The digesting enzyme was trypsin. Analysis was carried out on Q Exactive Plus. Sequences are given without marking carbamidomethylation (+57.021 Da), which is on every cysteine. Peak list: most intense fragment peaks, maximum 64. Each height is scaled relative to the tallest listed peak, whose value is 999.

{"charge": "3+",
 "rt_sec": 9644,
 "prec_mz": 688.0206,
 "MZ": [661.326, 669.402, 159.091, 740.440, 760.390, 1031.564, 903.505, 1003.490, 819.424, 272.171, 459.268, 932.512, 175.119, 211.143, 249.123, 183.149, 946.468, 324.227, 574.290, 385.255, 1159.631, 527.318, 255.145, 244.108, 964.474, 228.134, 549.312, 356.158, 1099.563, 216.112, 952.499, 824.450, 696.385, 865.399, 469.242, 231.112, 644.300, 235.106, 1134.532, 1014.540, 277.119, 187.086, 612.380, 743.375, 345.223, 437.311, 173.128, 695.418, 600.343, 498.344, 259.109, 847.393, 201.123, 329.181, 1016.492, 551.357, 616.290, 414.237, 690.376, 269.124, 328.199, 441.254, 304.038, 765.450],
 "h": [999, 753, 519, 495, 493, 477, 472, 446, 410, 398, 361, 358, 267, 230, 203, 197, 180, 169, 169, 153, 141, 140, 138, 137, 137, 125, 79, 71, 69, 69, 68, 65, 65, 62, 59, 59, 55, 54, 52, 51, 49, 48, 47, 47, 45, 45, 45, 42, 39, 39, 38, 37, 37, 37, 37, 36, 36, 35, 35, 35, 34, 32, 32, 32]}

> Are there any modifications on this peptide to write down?
No, there is none to report.

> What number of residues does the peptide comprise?
Peptide length = 18 residues.

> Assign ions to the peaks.
- 159.091: immonium W
- 175.119: y1
- 183.149: int. PL-CO
- 211.143: int. PL
- 216.112: int. GW-CO
- 228.134: int. IN
- 244.108: int. GW
- 249.123: a2
- 259.109: b2-H2O
- 277.119: b2
- 324.227: int. PLI
- 328.199: y3-NH3
- 329.181: int. INT
- 345.223: y3
- 356.158: b3-H2O
- 437.311: int. PLII
- 441.254: y4-H2O
- 459.268: y4
- 469.242: b4-H2O
- 551.357: int. PLIIN
- 574.290: y5
- 600.343: b5
- 644.300: y6-NH3
- 661.326: y6
- 695.418: b6-H2O
- 743.375: y7-NH3
- 760.390: y7
- 946.468: y8
- 1003.490: y9
- 1099.563: b10-NH3
- 1134.532: y10

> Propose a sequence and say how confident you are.
#1 EFPLIINTMGWVSDNGLR, 0.99
Another precursor seems to contribute: KVADLYELVQYAGNIIPR/3 at m/z 688.05, with y2 272.171, y3 385.255, b5 527.318, y5 612.380, y6 669.402, b6 690.376, y7 740.440, b7 819.424, y8 903.505, b8 932.512, y9 1031.564, b10 1159.631